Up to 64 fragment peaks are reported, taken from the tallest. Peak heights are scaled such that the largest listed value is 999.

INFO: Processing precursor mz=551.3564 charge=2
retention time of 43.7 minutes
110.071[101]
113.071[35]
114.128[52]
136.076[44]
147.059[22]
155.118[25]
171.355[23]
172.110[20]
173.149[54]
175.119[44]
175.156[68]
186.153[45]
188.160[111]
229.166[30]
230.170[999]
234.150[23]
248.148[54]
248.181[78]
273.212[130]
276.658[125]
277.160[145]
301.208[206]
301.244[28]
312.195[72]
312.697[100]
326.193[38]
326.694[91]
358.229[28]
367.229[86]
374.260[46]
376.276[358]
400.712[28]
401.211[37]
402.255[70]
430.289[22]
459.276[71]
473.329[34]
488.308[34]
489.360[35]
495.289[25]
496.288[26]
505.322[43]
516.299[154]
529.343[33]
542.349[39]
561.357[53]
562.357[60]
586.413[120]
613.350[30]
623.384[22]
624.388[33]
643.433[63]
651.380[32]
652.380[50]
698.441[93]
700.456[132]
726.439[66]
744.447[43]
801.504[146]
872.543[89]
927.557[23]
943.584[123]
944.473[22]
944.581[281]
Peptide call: (tmt)-ATGGPLK(tmt)
Confidence in the match: 99%
Formula: C44[13C]8H90N10[15N]2O13
Theoretical neutral mass: 1100.6959 Da
Precursor mass error: +2.1 ppm
Explained intensity: 51%
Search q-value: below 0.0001
Protein: Thymocyte nuclear protein 1 (THYN1, Q9P016)
Taxon: Homo sapiens
Marked peaks:
230.170  cleaved tag
273.212  a1
301.208  b1
374.260  a2
376.276  y1
402.255  b2
459.276  b3
489.360  y2
516.299  b4
542.349  parent-H2O²⁺
586.413  y3
613.350  b5
643.433  y4
698.441  a6
700.456  y5
726.439  b6
801.504  y6

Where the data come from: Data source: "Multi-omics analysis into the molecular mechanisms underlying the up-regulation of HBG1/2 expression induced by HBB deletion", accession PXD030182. The sample is from Homo sapiens. The sample: strain: HUDEP2; material: cells; mixed conditions: wild type and HBB knockout. Proteolysis: trypsin. Tandem mass spectra were obtained on LTQ Orbitrap by means of HCD fragmentation.